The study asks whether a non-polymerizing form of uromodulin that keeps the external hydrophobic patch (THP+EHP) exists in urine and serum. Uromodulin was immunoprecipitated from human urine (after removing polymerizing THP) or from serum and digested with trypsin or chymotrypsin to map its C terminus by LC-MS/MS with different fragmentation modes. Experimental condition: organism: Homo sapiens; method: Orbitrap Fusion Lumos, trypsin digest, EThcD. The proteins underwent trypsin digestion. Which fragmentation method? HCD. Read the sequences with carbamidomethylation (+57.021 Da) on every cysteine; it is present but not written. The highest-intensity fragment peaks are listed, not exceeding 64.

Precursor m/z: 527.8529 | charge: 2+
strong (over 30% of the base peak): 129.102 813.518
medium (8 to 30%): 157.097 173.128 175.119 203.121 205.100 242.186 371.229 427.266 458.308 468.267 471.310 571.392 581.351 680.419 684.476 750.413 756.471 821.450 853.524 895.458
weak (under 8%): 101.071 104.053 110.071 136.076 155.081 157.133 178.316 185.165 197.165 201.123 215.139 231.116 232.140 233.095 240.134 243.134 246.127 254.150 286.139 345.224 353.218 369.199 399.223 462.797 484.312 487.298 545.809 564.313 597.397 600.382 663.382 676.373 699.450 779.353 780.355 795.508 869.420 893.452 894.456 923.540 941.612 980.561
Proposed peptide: IKELILLGR
Match confidence: near certain, 99%
Mods: none
Monoisotopic mass: 1053.6910 Da
Mass error: +0.2 ppm
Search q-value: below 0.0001
Measured neutral mass: 1053.691 Da
Stretches of unproven order: none
Fragment ions:
- 175.119: y1+ +R
- 232.140: y2+ +G
- 345.224: y3+ +L
- 458.308: y4+ +L
- 571.392: y5+ +I
- 684.476: y6+ +L
- 813.518: y7+ +E
- 941.612: y8+ +K
- 471.310: y8++
- 242.186: b2+ +IK
- 371.229: b3+ +E
- 484.312: b4+ +L
- 597.397: b5+ +I
- 795.508: y7-H2O+
- 462.797: y8-NH3++
- 353.218: b3-H2O+
- 215.139: int EL-CO
- 243.134: int EL